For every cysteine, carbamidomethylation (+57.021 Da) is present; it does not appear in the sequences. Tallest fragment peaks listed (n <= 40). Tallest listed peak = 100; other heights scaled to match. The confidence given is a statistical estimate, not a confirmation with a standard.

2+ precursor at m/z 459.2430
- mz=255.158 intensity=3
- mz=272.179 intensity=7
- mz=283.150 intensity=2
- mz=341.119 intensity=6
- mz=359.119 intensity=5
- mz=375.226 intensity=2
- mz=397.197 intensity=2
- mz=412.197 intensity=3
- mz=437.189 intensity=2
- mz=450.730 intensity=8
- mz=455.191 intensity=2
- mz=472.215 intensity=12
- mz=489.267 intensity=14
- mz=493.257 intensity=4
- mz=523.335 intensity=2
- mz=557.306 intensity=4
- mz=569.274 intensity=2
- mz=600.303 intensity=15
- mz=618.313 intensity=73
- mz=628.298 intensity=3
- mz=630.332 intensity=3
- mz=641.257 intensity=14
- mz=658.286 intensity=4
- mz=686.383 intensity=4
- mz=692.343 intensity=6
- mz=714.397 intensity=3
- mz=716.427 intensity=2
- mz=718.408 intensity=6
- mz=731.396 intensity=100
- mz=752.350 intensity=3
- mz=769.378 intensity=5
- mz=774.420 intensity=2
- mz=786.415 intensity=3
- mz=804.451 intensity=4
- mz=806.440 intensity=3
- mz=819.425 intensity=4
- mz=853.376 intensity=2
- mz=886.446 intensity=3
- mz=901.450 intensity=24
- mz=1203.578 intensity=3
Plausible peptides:
- WLENDLK | almost certain
PTMs: none
Elemental formula: C42H64N10O13
Mass error: +6.5 ppm
Backbone bonds with an ion: 5 of 6
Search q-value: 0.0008
Observed mass: 916.471 Da
Order not shown by the fragments: L6-K7
Marked peaks:
- 272.179: a2
- 359.119: END internal
- 375.226: y3
- 450.730: precursor-NH3++
- 489.267: y4
- 600.303: y5-H2O
- 618.313: y5
- 641.257: b5-NH3
- 658.286: b5
- 731.396: y6

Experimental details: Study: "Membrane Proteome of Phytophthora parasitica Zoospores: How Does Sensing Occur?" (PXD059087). Sample source (organism): Phytophthora nicotianae. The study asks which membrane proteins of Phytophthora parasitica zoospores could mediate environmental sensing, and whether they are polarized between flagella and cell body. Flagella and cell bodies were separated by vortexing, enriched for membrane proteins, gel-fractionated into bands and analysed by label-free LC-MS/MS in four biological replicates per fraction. Conditions of this sample: material: zoospore flagella membrane fraction; time: zoospore stage; medium: V8 liquid medium, then 2% water agar for 7 days, zoospores released in water; extract: membrane-enriched (Mem-PER), SDS-PAGE gel band in-gel tryptic digest. Enzyme used for proteolysis: trypsin. Instrument: timsTOF Pro.